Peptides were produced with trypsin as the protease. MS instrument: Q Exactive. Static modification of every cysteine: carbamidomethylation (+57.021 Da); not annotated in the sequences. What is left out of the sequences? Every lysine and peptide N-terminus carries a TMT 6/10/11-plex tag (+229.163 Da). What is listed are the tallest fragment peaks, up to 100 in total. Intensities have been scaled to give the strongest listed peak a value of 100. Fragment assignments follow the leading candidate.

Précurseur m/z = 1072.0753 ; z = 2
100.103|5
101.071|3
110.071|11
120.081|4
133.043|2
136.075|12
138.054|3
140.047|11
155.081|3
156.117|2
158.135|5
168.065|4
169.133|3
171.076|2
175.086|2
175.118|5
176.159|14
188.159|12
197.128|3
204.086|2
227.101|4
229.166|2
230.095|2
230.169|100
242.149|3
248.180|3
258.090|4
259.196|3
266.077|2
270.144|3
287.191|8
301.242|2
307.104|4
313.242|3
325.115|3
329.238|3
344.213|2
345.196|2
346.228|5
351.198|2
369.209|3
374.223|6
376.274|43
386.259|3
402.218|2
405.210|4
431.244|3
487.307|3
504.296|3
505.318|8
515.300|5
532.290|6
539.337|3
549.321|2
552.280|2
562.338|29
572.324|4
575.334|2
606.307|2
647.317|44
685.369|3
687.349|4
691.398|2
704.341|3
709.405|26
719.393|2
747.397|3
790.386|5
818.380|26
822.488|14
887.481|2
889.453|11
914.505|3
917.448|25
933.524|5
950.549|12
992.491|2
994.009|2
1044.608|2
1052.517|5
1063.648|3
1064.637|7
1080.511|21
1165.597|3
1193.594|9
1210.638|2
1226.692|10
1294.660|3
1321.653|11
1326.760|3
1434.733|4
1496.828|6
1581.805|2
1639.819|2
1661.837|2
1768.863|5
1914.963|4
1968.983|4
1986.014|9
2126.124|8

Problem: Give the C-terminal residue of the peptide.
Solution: It is lysine (K).

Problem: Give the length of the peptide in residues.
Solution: Number of residues: 16.

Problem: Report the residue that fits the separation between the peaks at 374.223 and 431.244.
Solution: The distance between the peaks is 57.021, which fits the residue mass of glycine (G), 57.021.

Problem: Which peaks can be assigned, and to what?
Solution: y1 +K 376.274, y2 +E 505.318, y3 +G 562.338, y4 +F 709.405, y5 +L 822.488, y6 +Q 950.549, y8 +YI 1226.692, y11 +GNV 1496.828, b1 +G 287.191, b2 +S 374.223, b3 +G 431.244, b4 +T 532.290, b5 +D 647.317, b6 +G 704.341, b7 +N 818.380, b8 +V 917.448, b9 +Y 1080.511, b10 +I 1193.594, b11 +Q 1321.653, b12 +L 1434.733, b13 +F 1581.805, y2-H2O 487.307, y4-H2O 691.398, y6-NH3 933.524, a1 259.196, a2 346.228, a4 504.296, a7 790.386, a8 889.453, a9 1052.517, a10 1165.597, int IQ 242.149, int YIQ 405.210, immonium Q 101.071, immonium F 120.081, immonium Y 136.075, tag ion 230.169

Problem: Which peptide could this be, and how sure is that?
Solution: GSGTDGNVYIQLFGEK (confident)

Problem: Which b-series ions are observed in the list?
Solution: b1, b2, b3, b4, b5, b6, b7, b8, b9, b10, b11, b12 and b13.